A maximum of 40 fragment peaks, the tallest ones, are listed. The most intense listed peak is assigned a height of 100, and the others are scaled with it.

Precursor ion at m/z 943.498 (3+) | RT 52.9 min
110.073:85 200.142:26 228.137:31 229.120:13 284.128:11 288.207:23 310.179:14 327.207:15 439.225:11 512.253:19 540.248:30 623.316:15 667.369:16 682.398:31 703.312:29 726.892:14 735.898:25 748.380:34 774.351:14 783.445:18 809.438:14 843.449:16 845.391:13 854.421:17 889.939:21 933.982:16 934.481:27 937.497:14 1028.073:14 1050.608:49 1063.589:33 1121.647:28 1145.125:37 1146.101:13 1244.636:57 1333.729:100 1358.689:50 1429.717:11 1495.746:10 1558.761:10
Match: VSDTHYAATWLLHPDAPAVTPPAEIR
Certainty: probable, 90%
Alternatives: nothing close
Mods: none | Chemical formula: C129H194N34O38 | Calculated monoisotopic mass: 2827.4293 Da | Bonds covered: 11 of 25 | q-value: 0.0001 | Order taken from the database: V1-H5, T9-L12, P14-D15, P17-V19, P21-E24, I25-R26
Ions assigned: 110.07 = imm H, 284.13 = b3-H2O, 288.21 = y2, 512.25 = a5, 540.25 = b5, 667.37 = y13++, 682.40 = y6, 703.31 = b6, 726.89 = y14-H2O++, 735.90 = y14++, 748.38 = b13++, 774.35 = b7, 783.45 = y7, 845.39 = b8, 854.42 = b15++, 889.94 = b16++, 937.50 = precursor-H2O+++, 1028.07 = y19++, 1050.61 = y10, 1063.59 = y20++, 1121.65 = y11, 1145.13 = y21++, 1333.73 = y13, 1358.69 = b12, 1495.75 = b13
Probably co-isolated: QVVEANPANMEEALEIK [z=2] - 228.14 = b2, 327.21 = b3, 1244.64 = y11, 1429.72 = y13, 1558.76 = y14

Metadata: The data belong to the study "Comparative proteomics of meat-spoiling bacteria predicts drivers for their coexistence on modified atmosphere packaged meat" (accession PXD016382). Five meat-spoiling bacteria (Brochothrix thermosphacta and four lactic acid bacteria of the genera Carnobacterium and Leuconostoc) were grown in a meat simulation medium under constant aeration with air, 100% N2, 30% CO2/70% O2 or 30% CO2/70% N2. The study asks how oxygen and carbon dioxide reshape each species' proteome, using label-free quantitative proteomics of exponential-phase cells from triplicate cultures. Sample details: material: bacterial cells; medium: meat simulation medium; time: exponential growth phase. Digestion was done with trypsin. Mass spectrometer: Q Exactive HF-X. Fragmentation method: HCD.